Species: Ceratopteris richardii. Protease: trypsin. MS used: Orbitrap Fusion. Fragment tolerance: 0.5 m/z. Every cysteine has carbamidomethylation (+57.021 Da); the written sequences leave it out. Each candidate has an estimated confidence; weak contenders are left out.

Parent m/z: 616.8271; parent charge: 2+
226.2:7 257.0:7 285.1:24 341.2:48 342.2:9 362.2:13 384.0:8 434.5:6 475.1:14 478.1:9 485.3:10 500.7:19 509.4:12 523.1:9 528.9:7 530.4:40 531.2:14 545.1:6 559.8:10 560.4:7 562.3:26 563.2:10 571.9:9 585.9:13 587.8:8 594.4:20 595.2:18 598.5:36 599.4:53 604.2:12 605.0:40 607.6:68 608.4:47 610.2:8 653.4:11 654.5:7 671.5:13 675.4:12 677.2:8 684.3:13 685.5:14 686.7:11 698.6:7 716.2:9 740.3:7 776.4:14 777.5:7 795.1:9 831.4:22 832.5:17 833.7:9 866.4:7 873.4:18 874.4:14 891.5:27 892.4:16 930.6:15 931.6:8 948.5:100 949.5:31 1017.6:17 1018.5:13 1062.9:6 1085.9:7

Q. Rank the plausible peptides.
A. NGLGDTISITNK
Estimated confidence: confident, 99%

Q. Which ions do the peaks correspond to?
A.
mz,ion
257.0,a(3)
285.1,b(3)
362.2,y(3)
475.1,y(4)
559.8,y(11)^2
562.3,y(5)
563.2,y(5) 13C
607.6,prec-H2O^2
653.4,b(7)-H2O
671.5,b(7)
675.4,y(6)
740.3,b(8)-H2O
776.4,y(7)
777.5,y(7) 13C
873.4,y(8)-H2O
891.5,y(8)
892.4,y(8) 13C
948.5,y(9)
949.5,y(9) 13C

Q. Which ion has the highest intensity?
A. The signal at m/z 948.5 is annotated y(9): the last 9 residues (GDTISITNK), charge 1+.

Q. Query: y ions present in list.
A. y3, y4, y5, y6, y7, y8, y9 and y11.

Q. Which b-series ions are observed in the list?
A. b3 and b7.

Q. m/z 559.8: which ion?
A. At m/z 559.8 the ion is y(11)^2, which denotes the last 11 residues (GLGDTISITNK), charge 2+.